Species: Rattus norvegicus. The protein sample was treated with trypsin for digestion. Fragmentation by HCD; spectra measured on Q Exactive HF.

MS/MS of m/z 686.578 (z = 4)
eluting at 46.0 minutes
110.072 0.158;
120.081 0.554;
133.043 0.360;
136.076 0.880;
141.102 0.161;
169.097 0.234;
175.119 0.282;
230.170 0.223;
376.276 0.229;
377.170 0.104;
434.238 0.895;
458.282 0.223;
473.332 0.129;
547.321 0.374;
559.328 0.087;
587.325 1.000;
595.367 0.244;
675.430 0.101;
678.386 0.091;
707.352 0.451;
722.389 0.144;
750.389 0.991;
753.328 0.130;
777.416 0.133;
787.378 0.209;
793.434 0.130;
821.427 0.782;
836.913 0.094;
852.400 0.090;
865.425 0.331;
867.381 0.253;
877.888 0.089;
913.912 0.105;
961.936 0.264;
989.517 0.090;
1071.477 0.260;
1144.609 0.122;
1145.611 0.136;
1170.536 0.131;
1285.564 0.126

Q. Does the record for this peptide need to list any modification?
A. Yes, it is modified: a TMT 6/10/11-plex tag on the N-terminus, carbamidomethylation on C16 and carbamidomethylation on C17.

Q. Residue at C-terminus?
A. R, arginine.

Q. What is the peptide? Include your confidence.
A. (tmt)-LDEYAPAFQGHDVGFC(cam)C(cam)LGTTR (confident)

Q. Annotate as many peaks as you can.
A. 110.07 imm(H), 120.08 imm(F), 133.04 imm(C(cam)), 136.08 imm(Y), 141.10 internal-AP-CO, 169.10 internal-AP, 175.12 y1, 230.17 tag ion, 434.24 y4, 458.28 b2, 547.32 y5, 559.33 a3, 587.33 b3, 707.35 y6, 722.39 a4, 750.39 b4, 787.38 b12^2+, 793.43 a5, 821.43 b5, 836.91 b13^2+, 865.43 b14^2+, 867.38 y7, 877.89 y15^2+, 961.94 y17^2+, 989.52 b7, 1071.48 y9, 1170.54 y10, 1285.56 y11

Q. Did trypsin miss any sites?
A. No site was missed.

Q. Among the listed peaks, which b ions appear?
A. b2, b3, b4, b5, b7, b12, b13 and b14.

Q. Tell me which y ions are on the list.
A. y1, y4, y5, y6, y7, y9, y10, y11, y15 and y17.

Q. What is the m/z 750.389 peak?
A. The ion b4 gives the peak at m/z 750.389; it corresponds to the first 4 residues (LDEY), charge 1+.